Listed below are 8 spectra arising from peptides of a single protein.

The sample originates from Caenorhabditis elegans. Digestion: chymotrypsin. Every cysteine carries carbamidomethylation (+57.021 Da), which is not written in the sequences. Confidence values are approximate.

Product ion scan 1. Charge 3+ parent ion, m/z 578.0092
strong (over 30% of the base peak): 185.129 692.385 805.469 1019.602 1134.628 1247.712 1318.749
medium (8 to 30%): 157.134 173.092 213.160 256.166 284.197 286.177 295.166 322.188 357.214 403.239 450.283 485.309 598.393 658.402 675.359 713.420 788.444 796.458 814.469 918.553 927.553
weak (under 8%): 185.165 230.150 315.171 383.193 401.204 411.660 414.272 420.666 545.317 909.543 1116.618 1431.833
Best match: KTAIAIDTIINQKRF
Reliability: near certain
Peak labels:
157.134	int(AI-28)
173.092	int(TA)
185.129	int(AI)
230.150	b(2)
256.166	int(AIA)
286.177	int(TAI)
322.188	y(2)
357.214	b(7)^2
401.204	int(AIDT)
403.239	y(6)^2
414.272	b(4)
450.283	y(3)
485.309	b(5)
598.393	b(6)
675.359	y(5)-17
692.385	y(5)
713.420	b(7)
788.444	y(6)-17
796.458	b(8)-18
805.469	y(6)
814.469	b(8)
909.543	b(9)-18
918.553	y(7)
927.553	b(9)
1019.602	y(8)
1116.618	y(9)-18
1134.628	y(9)
1247.712	y(10)
1318.749	y(11)
1431.833	y(12)

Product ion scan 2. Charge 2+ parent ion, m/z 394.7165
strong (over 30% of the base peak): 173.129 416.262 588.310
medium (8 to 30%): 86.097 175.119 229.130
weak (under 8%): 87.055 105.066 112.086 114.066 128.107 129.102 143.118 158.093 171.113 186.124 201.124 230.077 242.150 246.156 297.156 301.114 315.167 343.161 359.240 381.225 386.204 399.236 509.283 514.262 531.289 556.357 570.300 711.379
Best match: SIGDGIAR
Reliability: near certain
Peak labels:
86.097	imm L/I
112.086	imm R-17
143.118	int(IG-28)
158.093	y(1)-17
171.113	int(IG)
173.129	a(2)
175.119	y(1)
201.124	b(2)
229.130	y(2)-17
230.077	int(GDG)
242.150	int(GIA)
246.156	y(2)
343.161	int(IGDG)
359.240	y(3)
386.204	parent-17^2
399.236	y(4)-17
416.262	y(4)
514.262	y(5)-17
531.289	y(5)
570.300	y(6)-18
588.310	y(6)

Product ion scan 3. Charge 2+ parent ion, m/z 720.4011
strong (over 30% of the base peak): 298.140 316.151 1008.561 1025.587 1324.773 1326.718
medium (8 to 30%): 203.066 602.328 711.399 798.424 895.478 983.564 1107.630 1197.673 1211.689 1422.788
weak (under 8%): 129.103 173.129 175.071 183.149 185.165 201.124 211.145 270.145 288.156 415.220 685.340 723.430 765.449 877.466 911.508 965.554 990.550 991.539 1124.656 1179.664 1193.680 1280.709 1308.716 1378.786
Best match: DSLVPIGRGQREL
Reliability: near certain
Peak labels:
173.129	int(SL-28)
175.071	a(2)
183.149	int(PI-28)
201.124	int(SL)
203.066	b(2)
211.145	int(PI)
288.156	a(3)
298.140	b(3)-18
316.151	b(3)
415.220	b(4)
602.328	y(5)
711.399	parent-18^2
798.424	y(7)-17
911.508	y(8)-17
1008.561	y(9)-17
1025.587	y(9)
1107.630	y(10)-17
1124.656	y(10)
1179.664	b(11)
1280.709	a(12)
1308.716	b(12)
1324.773	y(12)

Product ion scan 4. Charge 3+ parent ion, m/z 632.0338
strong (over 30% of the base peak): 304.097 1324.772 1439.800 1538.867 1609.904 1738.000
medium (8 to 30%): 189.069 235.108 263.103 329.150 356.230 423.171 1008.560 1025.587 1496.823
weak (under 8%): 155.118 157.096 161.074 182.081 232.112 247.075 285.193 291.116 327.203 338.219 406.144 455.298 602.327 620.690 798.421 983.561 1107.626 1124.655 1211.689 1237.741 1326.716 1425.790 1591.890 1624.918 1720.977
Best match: GVKAVDSLVPIGRGQREL
Reliability: near certain
Peak labels:
157.096	b(2)
285.193	b(3)
338.219	b(4)-18
356.230	b(4)
455.298	b(5)
602.327	y(5)
798.421	y(7)-17
1008.560	y(9)-17
1025.587	y(9)
1107.626	y(10)-17
1124.655	y(10)
1237.741	y(11)
1324.772	y(12)
1439.800	y(13)
1538.867	y(14)
1591.890	y(15)-18
1609.904	y(15)
1720.977	y(16)-17
1738.000	y(16)

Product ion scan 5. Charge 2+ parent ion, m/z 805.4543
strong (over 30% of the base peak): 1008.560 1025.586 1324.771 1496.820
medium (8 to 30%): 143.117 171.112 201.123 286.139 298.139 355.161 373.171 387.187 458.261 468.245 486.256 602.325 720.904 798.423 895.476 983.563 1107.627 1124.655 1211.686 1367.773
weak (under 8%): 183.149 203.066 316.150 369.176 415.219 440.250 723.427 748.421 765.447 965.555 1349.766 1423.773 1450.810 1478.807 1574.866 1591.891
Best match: AVDSLVPIGRGQREL
Reliability: near certain
Peak labels:
143.117	a(2)
171.112	b(2)
201.123	int(SL)
203.066	int(DS)
286.139	b(3)
298.139	int(DSL-18)
316.150	int(DSL)
355.161	b(4)-18
373.171	b(4)
415.219	int(VDSL)
458.261	a(5)
468.245	b(5)-18
486.256	b(5)
602.325	y(5)
798.423	y(7)-17
1008.560	y(9)-17
1025.586	y(9)
1107.627	y(10)-17
1124.655	y(10)
1324.771	y(12)
1349.766	b(13)
1450.810	a(14)
1478.807	b(14)

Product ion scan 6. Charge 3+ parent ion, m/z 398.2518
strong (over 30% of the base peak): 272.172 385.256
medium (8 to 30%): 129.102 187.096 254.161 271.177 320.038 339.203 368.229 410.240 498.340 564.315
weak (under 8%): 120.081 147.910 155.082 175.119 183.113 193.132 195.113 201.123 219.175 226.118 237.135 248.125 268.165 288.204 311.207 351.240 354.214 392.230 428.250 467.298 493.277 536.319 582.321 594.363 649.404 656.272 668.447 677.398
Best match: EVKAPGIIPRL
Reliability: near certain
Peak labels:
155.082	int(PG)
193.132	y(3)^2
201.123	a(2)
226.118	int(APG)
254.161	int(PR)
268.165	int(PGI)
271.177	y(2)-17
288.204	y(2)
339.203	b(3)-18
354.214	int(KAPG)
368.229	y(3)-17
385.256	y(3)
410.240	b(4)-18
428.250	b(4)
498.340	y(4)
564.315	b(6)-18
582.321	b(6)
668.447	y(6)
677.398	b(7)-18

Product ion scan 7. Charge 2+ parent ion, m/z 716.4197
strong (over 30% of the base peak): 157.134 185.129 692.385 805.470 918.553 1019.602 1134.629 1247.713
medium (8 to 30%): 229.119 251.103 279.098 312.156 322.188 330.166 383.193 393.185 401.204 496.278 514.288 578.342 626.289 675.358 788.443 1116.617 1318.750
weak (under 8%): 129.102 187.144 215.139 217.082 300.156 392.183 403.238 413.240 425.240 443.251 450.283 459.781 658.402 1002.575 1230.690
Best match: IAIDTIINQKRF
Reliability: near certain
Peak labels:
157.134	a(2)
185.129	b(2)
187.144	int(TI-28)
215.139	int(TI)
217.082	int(DT)
229.119	int(ID)
300.156	int(AID)
312.156	int(IDT-18)
322.188	y(2)
330.166	int(IDT)
401.204	int(AIDT)
403.238	y(6)^2
413.240	b(4)
443.251	int(IDTI)
450.283	y(3)
459.781	y(7)^2
496.278	b(5)-18
514.288	b(5)
578.342	y(4)
675.358	y(5)-17
692.385	y(5)
788.443	y(6)-17
805.470	y(6)
918.553	y(7)
1002.575	y(8)-17
1019.602	y(8)
1116.617	y(9)-18
1134.629	y(9)
1230.690	y(10)-17
1247.713	y(10)
1318.750	y(11)

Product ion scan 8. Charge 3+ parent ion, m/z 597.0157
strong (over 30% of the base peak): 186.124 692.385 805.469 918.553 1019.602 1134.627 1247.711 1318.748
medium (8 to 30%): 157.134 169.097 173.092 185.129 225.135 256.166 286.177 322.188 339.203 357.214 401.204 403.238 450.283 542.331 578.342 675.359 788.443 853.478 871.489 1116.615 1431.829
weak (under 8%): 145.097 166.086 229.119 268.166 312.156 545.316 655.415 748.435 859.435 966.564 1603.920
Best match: GKTAIAIDTIINQKRF
Reliability: near certain
Peak labels:
145.097	int(TA-28)
157.134	int(AI-28)
166.086	y(1)
169.097	b(2)-17
173.092	int(TA)
185.129	int(AI)
186.124	b(2)
229.119	int(ID)
256.166	int(AIA)
268.166	int(TAI-18)
286.177	int(TAI)
322.188	y(2)
357.214	int(TAIA)
401.204	int(AIDT)
403.238	y(6)^2
450.283	y(3)
542.331	b(6)
578.342	y(4)
655.415	b(7)
675.359	y(5)-17
692.385	y(5)
788.443	y(6)-17
805.469	y(6)
853.478	b(9)-18
871.489	b(9)
918.553	y(7)
966.564	b(10)-18
1019.602	y(8)
1116.615	y(9)-18
1134.627	y(9)
1247.711	y(10)
1318.748	y(11)
1431.829	y(12)
1603.920	y(14)

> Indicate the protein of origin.
ATP synthase subunit alpha, mitochondrial (atp-1, Q9XXK1).

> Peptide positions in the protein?
SIGDGIAR (61-68), EVKAPGIIPRL (158-168), GVKAVDSLVPIGRGQREL (177-194), AVDSLVPIGRGQREL (180-194), DSLVPIGRGQREL (182-194), GKTAIAIDTIINQKRF (202-217), KTAIAIDTIINQKRF (203-217), IAIDTIINQKRF (206-217).

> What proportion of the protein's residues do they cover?
10% of the protein: 53 of 538 residues.